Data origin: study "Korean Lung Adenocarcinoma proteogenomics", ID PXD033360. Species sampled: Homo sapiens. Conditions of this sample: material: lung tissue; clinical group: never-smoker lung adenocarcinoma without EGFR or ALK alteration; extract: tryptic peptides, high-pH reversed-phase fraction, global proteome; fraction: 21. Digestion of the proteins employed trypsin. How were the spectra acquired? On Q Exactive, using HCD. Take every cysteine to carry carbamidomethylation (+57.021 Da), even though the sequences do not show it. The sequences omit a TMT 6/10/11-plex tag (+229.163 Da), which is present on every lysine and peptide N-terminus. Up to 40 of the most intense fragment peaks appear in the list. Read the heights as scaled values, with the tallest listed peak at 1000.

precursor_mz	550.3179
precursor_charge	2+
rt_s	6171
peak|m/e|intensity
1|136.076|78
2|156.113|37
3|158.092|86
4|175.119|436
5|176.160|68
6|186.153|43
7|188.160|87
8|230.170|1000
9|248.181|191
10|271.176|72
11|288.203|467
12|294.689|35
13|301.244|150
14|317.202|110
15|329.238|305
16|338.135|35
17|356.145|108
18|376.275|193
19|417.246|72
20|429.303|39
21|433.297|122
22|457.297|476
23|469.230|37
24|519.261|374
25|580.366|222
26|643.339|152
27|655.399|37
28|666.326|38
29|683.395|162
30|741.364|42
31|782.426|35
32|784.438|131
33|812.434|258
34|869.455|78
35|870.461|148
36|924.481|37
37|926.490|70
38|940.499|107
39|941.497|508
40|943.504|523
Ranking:
- VQPEELR [98%]
Mods: only the fixed ones
Elemental formula: C45[13C]4H83N12[15N]O15
Precursor mass error: -2.1 ppm
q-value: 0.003
Precursor neutral mass: 1098.621 Da
Order not shown by the fragments: P3-E4
Annotated peaks: y1 (175.119), y2 (288.203), y3 (417.246), y5 (643.339), b1 (329.238), b2 (457.297), b4 (683.395), b5 (812.434), y1-NH3 (158.092), y2-NH3 (271.176), a1 (301.244), a2 (429.303), a4 (655.399), a5 (784.438), int PEE-H2O (338.135), int PEE (356.145), int PEEL (469.230), whole tag (230.170)